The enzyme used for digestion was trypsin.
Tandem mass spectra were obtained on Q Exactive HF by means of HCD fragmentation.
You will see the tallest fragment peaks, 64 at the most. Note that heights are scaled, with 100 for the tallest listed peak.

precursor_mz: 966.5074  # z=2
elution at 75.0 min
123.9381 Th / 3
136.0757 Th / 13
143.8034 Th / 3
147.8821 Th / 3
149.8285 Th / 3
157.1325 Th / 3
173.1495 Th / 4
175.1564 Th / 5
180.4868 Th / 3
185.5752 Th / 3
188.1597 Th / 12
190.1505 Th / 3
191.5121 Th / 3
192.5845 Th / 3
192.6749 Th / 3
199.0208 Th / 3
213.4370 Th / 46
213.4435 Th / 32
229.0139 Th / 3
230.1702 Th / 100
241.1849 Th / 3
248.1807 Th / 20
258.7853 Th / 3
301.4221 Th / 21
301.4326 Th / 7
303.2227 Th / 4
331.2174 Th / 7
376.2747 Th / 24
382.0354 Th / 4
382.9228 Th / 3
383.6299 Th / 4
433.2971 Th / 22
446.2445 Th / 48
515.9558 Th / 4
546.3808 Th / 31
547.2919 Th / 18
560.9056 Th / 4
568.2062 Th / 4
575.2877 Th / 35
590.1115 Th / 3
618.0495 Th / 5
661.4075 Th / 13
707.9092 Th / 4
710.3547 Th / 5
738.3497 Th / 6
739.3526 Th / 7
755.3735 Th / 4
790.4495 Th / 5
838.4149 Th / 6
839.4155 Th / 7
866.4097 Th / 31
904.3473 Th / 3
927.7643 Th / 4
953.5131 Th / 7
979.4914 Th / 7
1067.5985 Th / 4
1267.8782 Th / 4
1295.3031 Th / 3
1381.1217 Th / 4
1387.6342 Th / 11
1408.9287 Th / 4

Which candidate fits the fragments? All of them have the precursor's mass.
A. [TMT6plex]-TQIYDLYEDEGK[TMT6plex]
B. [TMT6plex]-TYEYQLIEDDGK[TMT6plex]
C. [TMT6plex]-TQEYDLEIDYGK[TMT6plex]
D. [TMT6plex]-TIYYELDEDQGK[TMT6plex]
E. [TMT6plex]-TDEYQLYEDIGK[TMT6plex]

The peptide is [TMT6plex]-TDEYQLYEDIGK[TMT6plex] (E). Matched b and y ions stand at 3 for A, 3 for B, 6 for C, 3 for D and 12 for E.

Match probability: 99%
Explained peaks: cleaved tag (230.1702), b2 (446.2445), b3 (575.2877), b5 (866.4097), y3 (546.3808), y1 (376.2747), y2 (433.2971), a3 (547.2919), immonium Y (136.0757), y4 (661.4075), b6 (979.4914), y6 (953.5131), a5 13C (839.4155), b1 (331.2174), a5 (838.4149), b4 (738.3497), a4 (710.3547), y5 (790.4495), a1 (303.2227)